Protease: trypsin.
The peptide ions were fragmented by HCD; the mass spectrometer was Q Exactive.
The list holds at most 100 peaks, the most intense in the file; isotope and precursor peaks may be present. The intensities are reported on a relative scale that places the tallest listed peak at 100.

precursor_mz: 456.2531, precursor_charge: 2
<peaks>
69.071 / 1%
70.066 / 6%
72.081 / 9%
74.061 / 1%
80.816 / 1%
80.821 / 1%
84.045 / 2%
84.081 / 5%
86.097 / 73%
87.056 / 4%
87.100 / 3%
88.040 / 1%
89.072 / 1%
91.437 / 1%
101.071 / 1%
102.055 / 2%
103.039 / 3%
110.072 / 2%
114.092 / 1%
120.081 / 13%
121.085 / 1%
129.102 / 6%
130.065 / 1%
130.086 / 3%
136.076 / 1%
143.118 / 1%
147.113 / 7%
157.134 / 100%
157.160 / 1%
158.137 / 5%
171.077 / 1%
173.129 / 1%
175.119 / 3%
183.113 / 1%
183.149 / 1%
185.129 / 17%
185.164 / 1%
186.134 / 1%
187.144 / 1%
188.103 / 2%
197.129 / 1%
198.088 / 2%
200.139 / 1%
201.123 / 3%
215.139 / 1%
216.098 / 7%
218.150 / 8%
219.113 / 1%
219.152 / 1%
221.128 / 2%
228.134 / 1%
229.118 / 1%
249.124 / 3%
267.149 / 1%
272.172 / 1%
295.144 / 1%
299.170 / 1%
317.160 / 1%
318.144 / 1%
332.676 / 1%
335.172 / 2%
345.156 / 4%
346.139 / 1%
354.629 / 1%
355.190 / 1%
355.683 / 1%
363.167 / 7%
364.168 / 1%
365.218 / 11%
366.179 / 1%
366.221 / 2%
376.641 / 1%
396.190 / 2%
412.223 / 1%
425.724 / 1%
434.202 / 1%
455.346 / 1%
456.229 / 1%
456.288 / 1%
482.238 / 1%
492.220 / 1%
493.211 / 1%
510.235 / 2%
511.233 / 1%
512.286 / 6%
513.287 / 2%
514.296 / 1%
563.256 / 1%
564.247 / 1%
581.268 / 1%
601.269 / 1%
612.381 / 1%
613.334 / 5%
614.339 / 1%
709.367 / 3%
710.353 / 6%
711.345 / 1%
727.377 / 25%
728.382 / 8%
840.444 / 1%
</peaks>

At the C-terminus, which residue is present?
Lysine, K.

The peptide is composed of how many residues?
8 residues long.

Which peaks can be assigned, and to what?
74.061 imm. T, 84.081 imm. K-NH3, 86.097 imm. L/I, 87.056 imm. N, 87.100 imm. L/I+i, 120.081 imm. F, 121.085 imm. F+i, 129.102 y1-H2O, 130.086 y1-NH3, 147.113 y1, 157.134 a2, 158.137 a2+i, 185.129 b2, 186.134 b2+i, 188.103 int. NT-CO, 198.088 int. NT-H2O, 200.139 y2-H2O, 201.123 y2-NH3, 216.098 int. NT, 218.150 y2, 219.113 int. FA, 219.152 y2+i, 221.128 int. TF-CO, 228.134 int. IN, 249.124 int. TF, 267.149 int. FF-CO, 295.144 int. FF, 299.170 b3, 345.156 int. NTF-H2O, 355.190 y6-H2O(2+), 355.683 y6-NH3(2+), 363.167 int. NTF, 364.168 int. NTF+i, 365.218 y3, 366.179 int. FFA, 366.221 y3+i, 396.190 int. TFF, 412.223 y7-NH3(2+), 510.235 int. NTFF, 512.286 y4, 513.287 y4+i, 514.296 y4+2i, 613.334 y5, 614.339 y5+i, 709.367 y6-H2O, 710.353 y6-NH3, 727.377 y6, 728.382 y6+i

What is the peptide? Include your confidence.
AINTFFAK [very strong]